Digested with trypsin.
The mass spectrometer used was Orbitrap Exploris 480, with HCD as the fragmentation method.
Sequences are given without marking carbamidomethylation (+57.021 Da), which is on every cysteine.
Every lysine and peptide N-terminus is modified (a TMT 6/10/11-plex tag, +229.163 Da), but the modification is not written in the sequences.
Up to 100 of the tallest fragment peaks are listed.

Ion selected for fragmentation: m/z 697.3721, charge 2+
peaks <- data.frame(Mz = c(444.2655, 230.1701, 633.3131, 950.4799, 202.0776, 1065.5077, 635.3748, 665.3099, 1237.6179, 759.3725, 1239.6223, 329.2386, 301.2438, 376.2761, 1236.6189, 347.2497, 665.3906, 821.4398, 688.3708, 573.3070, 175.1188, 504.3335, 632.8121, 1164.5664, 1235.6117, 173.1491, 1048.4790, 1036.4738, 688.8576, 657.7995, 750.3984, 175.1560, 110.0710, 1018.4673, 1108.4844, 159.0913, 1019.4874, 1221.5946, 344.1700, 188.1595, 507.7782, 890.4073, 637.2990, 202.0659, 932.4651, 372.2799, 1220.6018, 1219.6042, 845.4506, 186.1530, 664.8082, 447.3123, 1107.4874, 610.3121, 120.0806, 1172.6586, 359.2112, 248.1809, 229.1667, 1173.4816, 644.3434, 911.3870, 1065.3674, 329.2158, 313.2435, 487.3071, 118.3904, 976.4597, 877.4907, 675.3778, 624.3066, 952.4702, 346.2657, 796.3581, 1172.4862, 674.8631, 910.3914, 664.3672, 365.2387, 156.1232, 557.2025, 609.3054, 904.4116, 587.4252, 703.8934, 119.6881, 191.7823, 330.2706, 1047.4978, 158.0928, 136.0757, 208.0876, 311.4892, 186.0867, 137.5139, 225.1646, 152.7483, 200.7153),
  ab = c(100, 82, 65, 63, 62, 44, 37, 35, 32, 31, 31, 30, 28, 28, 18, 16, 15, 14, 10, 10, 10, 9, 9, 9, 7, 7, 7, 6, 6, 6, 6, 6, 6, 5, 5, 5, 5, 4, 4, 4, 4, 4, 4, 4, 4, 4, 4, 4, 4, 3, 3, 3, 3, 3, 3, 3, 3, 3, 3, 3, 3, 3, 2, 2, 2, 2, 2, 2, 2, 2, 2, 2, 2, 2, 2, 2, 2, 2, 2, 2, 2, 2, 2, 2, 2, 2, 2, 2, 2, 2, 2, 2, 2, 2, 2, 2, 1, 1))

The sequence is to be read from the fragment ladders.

The precursor ion (m/z 697.3721, charge 2+) has a neutral mass of 1392.730 Da.

From the C-terminus, the y series, with water plus one proton (19.018) as its origin:
y1 376.2761: +357.2583 = K(+229.16)
y2 504.3335: +128.0574 = Q
y3 635.3748: +131.0413 = M
y4 750.3984: +115.0236 = D
y5 821.4398: +71.0414 = A
y6 950.4799: +129.0401 = E
y7 1065.5077: +115.0278 = possibly D
Subtracting the last y ion from MH+: 328.23 = V with the terminal +229.16

b ladder (N-terminus first), start = proton (1.007):
b1 329.2386: +328.2313 = V with the terminal +229.16
b2 444.2655: +115.0269 = possibly D
b3 573.3070: +129.0415 = E
b4 644.3434: +71.0364 = A
b5 759.3725: +115.0291 = D
b6 890.4073: +131.0348 = M
b7 1018.4673: +128.0600 = Q
Gap between the last b ion and the whole peptide (MH+, less water): 357.26 = K(+229.16)

The steps fix V{115.0269}EADMQK, where a mass stands for residues that they leave open.

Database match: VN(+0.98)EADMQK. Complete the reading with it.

- N(+0.98): calculated 115.027, observed 115.0269
Its calculated mass is 1392.732 Da, and the precursor gives 1392.730.

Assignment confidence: almost certain
Annotation: 230.1701: cleaved tag | 301.2438: a1 | 329.2386: b1 | 376.2761: y1 | 444.2655: b2 | 487.3071: y2-NH3 | 504.3335: y2 | 573.3070: b3 | 635.3748: y3 | 644.3434: b4 | 688.3708: precursor-H2O(2+) | 688.8576: precursor-NH3(2+) | 750.3984: y4 | 759.3725: b5 | 821.4398: y5 | 890.4073: b6 | 932.4651: y6-H2O | 950.4799: y6 | 1018.4673: b7 | 1047.4978: y7-H2O | 1048.4790: y7-NH3 | 1065.5077: y7